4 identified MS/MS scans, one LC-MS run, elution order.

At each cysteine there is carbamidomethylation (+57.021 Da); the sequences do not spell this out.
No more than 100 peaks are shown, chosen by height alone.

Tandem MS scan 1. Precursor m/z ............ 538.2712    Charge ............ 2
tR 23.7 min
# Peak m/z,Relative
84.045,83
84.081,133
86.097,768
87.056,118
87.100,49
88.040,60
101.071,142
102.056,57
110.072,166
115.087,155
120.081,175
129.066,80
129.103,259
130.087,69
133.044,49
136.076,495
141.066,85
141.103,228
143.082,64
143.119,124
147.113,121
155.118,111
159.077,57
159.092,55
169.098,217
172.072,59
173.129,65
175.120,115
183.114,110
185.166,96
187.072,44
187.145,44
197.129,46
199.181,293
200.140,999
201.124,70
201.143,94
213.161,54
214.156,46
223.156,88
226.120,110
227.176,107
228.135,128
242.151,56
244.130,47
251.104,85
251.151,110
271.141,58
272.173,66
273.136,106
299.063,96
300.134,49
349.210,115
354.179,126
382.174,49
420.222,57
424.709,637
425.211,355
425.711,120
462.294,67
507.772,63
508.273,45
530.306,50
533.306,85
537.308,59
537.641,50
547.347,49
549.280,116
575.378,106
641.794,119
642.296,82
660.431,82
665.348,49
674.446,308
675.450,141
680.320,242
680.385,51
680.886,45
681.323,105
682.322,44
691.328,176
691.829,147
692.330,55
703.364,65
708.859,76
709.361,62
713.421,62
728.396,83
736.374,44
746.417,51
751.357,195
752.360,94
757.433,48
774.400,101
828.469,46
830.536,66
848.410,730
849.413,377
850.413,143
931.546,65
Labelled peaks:
mz,ion
86.097,L/I immonium
87.056,a1
87.100,L/I immonium iso1
136.076,Y immonium
175.120,y1
200.140,a2
201.143,a2 iso1
228.135,b2
272.173,y2
424.709,y7^2
425.211,y7^2 iso1
425.711,y7^2 iso2
549.280,y4
680.320,y5
681.323,y5 iso1
682.322,y5 iso2
751.357,y6
752.360,y6 iso1
848.410,y7
849.413,y7 iso1
850.413,y7 iso2
Match: NIPAMYNPR
Reliability: very high, 99%
PTMs: none
Monoisotopic mass: 1074.5280 Da
Order not fixed by the main ion series: N1-I2, Y6-N7

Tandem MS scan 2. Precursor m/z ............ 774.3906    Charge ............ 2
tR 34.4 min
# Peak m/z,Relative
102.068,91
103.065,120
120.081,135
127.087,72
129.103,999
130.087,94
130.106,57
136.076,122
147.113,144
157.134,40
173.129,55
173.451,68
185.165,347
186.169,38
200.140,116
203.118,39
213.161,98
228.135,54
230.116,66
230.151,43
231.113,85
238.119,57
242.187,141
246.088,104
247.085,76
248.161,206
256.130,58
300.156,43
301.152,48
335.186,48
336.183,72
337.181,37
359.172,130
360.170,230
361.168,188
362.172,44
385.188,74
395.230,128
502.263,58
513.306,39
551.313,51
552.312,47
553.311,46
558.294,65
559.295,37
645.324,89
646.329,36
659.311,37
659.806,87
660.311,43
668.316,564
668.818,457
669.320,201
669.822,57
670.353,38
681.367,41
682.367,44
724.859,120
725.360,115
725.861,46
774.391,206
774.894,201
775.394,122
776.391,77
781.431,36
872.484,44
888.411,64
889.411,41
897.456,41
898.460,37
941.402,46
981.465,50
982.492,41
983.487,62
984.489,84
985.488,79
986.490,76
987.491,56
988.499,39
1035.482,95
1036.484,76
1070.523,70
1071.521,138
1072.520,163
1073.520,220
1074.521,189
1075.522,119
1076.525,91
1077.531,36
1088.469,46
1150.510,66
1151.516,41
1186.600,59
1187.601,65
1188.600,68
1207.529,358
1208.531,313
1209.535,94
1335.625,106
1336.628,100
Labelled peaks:
mz,ion
120.081,F immonium
129.103,y1-18
130.087,y1-17
130.106,y1-18 iso1
136.076,Y immonium
147.113,y1
185.165,a2
186.169,a2 iso1
213.161,b2
230.151,y2-18
248.161,y2
301.152,internal KGD
395.230,y3
513.306,b5
558.294,y4
559.295,y4 iso1
645.324,y5
646.329,y5 iso1
659.311,y11-18^2
659.806,y11-17^2
660.311,y11-17^2 iso1
668.316,y11^2
668.818,y11^2 iso1
669.320,y11^2 iso2
669.822,y11^2 iso3
724.859,y12^2
725.360,y12^2 iso1
725.861,y12^2 iso2
774.391,parent^2
774.894,parent^2 iso1
775.394,parent^2 iso2
888.411,y7
889.411,y7 iso1
1035.482,y8
1036.484,y8 iso1
1150.510,y9
1151.516,y9 iso1
1207.529,y10
1208.531,y10 iso1
1209.535,y10 iso2
1335.625,y11
1336.628,y11 iso1
Match: VLKGDFNESYFTK
Reliability: very high, 99%
PTMs: none
Monoisotopic mass: 1546.7668 Da
Order not fixed by the main ion series: N7-E8

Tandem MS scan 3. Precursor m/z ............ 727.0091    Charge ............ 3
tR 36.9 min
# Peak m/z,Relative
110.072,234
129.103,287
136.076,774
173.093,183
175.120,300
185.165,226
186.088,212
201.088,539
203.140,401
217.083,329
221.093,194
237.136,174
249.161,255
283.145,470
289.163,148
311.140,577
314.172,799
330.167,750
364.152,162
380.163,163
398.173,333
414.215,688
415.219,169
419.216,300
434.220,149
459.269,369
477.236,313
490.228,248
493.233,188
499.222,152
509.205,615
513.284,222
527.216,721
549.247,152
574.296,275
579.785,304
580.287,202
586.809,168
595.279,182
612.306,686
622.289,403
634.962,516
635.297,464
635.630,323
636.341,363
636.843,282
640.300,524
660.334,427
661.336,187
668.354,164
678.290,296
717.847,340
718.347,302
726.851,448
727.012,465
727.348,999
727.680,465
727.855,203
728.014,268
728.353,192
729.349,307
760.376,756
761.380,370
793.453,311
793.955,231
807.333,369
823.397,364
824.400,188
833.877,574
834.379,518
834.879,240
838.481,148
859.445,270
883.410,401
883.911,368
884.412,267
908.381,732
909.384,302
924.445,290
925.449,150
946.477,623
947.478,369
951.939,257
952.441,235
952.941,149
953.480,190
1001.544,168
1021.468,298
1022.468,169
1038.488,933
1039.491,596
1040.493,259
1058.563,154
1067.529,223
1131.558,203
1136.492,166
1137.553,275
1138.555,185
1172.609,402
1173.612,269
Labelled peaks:
mz,ion
110.072,H immonium
136.076,Y immonium
175.120,y1
249.161,a2
330.167,internal DIT
414.215,b3
415.219,b3 iso1
434.220,y3
513.284,b4
549.247,y4
579.785,b9^2
580.287,b9^2 iso1
634.962,y15^3
635.297,y15^3 iso1
635.630,y15^3 iso2
678.290,y5
727.012,parent^3
727.348,parent^3 iso1
727.680,parent^3 iso2
728.014,parent^3 iso3
807.333,y6
833.877,y13^2
834.379,y13^2 iso1
834.879,y13^2 iso2
883.410,y14^2
883.911,y14^2 iso1
884.412,y14^2 iso2
908.381,y7
909.384,y7 iso1
951.939,y15^2
952.441,y15^2 iso1
952.941,y15^2 iso2
1021.468,y8
1022.468,y8 iso1
1136.492,y9
Match: IYHVWTDKDITEEDMQR
Reliability: very high, 99%
PTMs: none
Monoisotopic mass: 2178.0052 Da
Order not fixed by the main ion series: I1-Y2, W5-K8, M15-Q16

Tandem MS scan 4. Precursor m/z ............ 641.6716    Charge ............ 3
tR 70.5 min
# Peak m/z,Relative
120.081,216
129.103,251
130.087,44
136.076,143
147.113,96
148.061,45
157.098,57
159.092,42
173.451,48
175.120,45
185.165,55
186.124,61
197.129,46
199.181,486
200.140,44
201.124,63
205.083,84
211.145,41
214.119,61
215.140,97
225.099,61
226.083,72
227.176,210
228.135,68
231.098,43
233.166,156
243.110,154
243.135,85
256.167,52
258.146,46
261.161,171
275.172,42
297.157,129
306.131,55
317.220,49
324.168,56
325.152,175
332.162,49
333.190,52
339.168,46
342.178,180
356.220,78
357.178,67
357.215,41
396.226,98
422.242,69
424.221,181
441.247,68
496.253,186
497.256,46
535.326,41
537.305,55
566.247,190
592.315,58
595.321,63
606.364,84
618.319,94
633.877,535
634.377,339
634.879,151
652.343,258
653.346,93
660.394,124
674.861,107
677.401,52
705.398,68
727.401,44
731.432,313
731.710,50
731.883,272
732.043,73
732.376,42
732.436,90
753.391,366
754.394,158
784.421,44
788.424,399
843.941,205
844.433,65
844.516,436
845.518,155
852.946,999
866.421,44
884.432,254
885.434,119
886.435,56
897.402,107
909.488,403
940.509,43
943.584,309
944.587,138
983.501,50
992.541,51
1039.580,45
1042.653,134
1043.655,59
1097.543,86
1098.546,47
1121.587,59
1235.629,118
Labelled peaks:
mz,ion
129.103,a2
136.076,Y immonium
157.098,b2
175.120,y1
256.167,b3
333.190,y3
357.215,b4
496.253,y4
497.256,y4 iso1
595.321,y5
652.343,y6
653.346,y6 iso1
727.401,b8
753.391,y7
754.394,y7 iso1
866.421,y8-18
884.432,y8
885.434,y8 iso1
886.435,y8 iso2
940.509,b10
983.501,y9
1039.580,b11
1097.543,y10
1098.546,y10 iso1
Match: GVVTELGAVNVMTGVYTGR
Reliability: very high, 99%
PTMs: none
Monoisotopic mass: 1921.9931 Da
Order not fixed by the main ion series: G1-V2, E5-A8, T17-G18

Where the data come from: Recorded for this sample: organism: mouse cecal microbiota; treatment: 100% U-13C glucose labelling; medium: deoxygenated M9 medium with 0.3 g/L sodium thioglycolate; setting: anaerobic incubation. Enzymatic digestion was performed using trypsin. These are HCD spectra acquired on Orbitrap Fusion Lumos.